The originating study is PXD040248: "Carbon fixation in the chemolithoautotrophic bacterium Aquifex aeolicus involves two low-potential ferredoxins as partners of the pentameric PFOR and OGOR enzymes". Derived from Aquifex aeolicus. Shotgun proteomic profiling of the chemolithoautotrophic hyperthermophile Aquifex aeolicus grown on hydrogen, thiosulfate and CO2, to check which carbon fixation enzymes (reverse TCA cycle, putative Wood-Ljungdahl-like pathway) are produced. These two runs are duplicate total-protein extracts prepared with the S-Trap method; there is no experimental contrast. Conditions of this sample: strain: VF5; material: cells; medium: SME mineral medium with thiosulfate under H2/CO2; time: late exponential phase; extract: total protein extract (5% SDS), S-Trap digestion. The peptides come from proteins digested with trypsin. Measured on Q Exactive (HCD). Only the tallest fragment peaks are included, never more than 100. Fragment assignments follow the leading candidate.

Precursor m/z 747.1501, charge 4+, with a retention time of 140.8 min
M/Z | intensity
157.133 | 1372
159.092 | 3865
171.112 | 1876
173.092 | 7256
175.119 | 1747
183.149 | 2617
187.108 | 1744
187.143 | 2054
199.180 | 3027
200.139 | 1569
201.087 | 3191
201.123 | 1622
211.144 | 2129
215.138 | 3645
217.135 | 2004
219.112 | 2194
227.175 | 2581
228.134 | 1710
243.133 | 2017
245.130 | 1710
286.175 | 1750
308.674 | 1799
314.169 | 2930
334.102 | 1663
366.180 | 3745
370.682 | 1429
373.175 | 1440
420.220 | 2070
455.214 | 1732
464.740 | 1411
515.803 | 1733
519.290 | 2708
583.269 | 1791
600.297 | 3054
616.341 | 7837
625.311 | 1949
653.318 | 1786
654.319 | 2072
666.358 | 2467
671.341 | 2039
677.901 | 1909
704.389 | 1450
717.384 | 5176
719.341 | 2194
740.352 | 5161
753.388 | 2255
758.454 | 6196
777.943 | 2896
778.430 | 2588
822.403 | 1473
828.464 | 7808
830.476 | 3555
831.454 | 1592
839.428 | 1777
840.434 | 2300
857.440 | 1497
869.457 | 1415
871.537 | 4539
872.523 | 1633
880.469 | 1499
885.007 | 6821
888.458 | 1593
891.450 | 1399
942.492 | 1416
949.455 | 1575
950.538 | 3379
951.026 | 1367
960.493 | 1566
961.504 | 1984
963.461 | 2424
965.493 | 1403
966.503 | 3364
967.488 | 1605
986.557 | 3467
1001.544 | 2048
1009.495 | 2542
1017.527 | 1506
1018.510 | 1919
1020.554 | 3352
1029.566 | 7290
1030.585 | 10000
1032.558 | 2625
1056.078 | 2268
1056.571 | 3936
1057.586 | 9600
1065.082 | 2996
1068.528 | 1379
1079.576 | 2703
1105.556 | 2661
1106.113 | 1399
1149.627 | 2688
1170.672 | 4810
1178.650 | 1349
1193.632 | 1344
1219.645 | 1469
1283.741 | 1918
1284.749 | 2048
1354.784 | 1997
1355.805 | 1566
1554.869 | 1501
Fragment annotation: 758.454 = y6, 871.537 = y7, 986.557 = y8, 1057.586 = y9, 1170.672 = y10, 1283.741 = y11, 1354.784 = y12, 677.901 = y12^2, 1554.869 = y14, 777.943 = y14^2, 828.464 = y15^2, 885.007 = y16^2, 950.538 = y17^2, 1029.566 = y19^2, 1065.082 = y20^2, 1193.632 = y23^2, 173.092 = b2, 286.175 = b3, 600.297 = b6, 671.341 = b7, 857.440 = b9, 1020.554 = y19-H2O^2, 1056.078 = y20-H2O^2, 1056.571 = y20-NH3^2, 1106.113 = y21-NH3^2, 1149.627 = y22-NH3^2, 583.269 = b6-NH3, 653.318 = b7-H2O, 654.319 = b7-NH3, 740.352 = b8-H2O, 839.428 = b9-H2O, 967.488 = b11-H2O, 1068.528 = b12-H2O, 171.112 = internal VA, 183.149 = internal LP-CO, 187.108 = internal SV, 187.143 = internal LT-CO, 199.180 = internal LI-CO, 201.087 = internal AE, 211.144 = internal LP, 215.138 = internal LT, 227.175 = internal LI, 228.134 = internal VAG, 243.133 = internal IE, 245.130 = internal ML, 314.169 = internal AIE, 373.175 = internal TAEA, 455.214 = internal DLPE, 1284.749 = y11 iso1
First choice: TAIENAASVAGTMLTAEALIADLPEEKKK (confident)
Elemental formula: C129H221N33O45S; Precursor mass error: -0.9 ppm; Explained intensity: 56%; Bond coverage: 17 of 28; Residues whose order the peaks leave open: T1-A2, E4-A6, S8-V9, G11-T12, A16-E17, P24-K29